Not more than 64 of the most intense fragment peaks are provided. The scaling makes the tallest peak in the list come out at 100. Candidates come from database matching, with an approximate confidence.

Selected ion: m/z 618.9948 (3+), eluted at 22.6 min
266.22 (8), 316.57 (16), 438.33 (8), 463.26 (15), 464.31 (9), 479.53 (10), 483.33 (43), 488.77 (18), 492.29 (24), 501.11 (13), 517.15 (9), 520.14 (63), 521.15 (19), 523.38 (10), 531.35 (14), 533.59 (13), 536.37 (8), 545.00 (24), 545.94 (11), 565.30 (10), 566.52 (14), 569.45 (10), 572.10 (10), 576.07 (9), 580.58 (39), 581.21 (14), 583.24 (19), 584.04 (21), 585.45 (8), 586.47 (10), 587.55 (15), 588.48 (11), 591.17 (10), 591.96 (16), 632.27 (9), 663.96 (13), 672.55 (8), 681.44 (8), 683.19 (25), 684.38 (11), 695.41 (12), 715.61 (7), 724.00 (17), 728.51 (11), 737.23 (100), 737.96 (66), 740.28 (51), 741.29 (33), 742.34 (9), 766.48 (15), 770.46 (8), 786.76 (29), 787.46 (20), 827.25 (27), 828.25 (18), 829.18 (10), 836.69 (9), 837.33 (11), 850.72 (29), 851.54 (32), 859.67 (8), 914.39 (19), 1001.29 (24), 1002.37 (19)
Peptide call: R(+10)R(+10)PSDENTIAPSEVQK(+8) [secure]
Molecular formula: C57[13C]18H127N15[15N]10O28
Theoretical neutral mass: 1853.9590 Da
Explained intensity: 17%
Backbone bonds with an ion: 6 of 15
From protein: Liprin-beta-1 (PPFIBP1, Q86W92)
Organism: Homo sapiens
Residues whose order the peaks leave open: R1-D5, E6-N7, P11-E13, V14-K16
Fragment ions: 438.33 b7++ | 488.77 b8++ | 536.37 b9-H2O++ | 580.58 b10++ | 632.27 b5 | 695.41 y6 | 737.23 b13++ | 766.48 y7

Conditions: Material from Homo sapiens was analysed. The study identifies interaction partners of the retromer-associated sorting nexin SNX3 in human cells to understand how SNX3-retromer sorts the Wnt chaperone Wntless. GFP, GFP-SNX3 and GFP-SNX12 expressing RPE-1 cells were SILAC-labelled, immunoisolated with GFP traps, pooled and analysed together in one multiplexed LC-MS/MS dataset. Sample details: strain: RPE-1; material: cell lysate; extract: GFP nanotrap immunoprecipitation; silac channels: GFP (light), GFP-SNX3 (medium), GFP-SNX12 (heavy). The sample was digested using trypsin. Precursors were fragmented using CID; instrument: LTQ Orbitrap Velos. Expect fragment mass errors of up to 0.5 m/z.